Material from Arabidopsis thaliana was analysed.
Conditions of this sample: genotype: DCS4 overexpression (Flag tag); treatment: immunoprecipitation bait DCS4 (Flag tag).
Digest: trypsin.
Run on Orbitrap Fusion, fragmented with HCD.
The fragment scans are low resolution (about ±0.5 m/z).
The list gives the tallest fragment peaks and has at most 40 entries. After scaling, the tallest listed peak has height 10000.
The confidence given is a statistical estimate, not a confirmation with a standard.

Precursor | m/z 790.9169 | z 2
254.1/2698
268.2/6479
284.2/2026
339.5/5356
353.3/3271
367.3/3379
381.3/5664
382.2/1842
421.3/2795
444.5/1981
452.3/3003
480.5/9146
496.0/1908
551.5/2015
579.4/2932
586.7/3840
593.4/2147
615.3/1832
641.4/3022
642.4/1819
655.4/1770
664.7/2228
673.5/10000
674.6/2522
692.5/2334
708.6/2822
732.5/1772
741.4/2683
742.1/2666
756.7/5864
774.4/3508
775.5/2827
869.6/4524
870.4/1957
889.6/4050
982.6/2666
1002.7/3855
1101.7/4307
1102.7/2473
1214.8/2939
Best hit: VPGILVIDTPGHESF
Assignment confidence: low
Also possible: VPGLLVIDTPGHESF (low)
Mass alone cannot separate the I and L versions.
Measured neutral mass: 1579.819 Da
Peak labels (top candidate):
254.1	b3
367.3	b4
480.5	b5
551.5	a6 or y10^2
579.4	b6
655.4	y6-18 or y12-18^2
664.7	y12^2 or a7
673.5	y6
692.5	b7
708.6	b14^2
732.5	y14-18^2
741.4	y14^2
774.4	y7
889.6	y8
1002.7	y9
1101.7	y10
1102.7	y10+i
1214.8	y11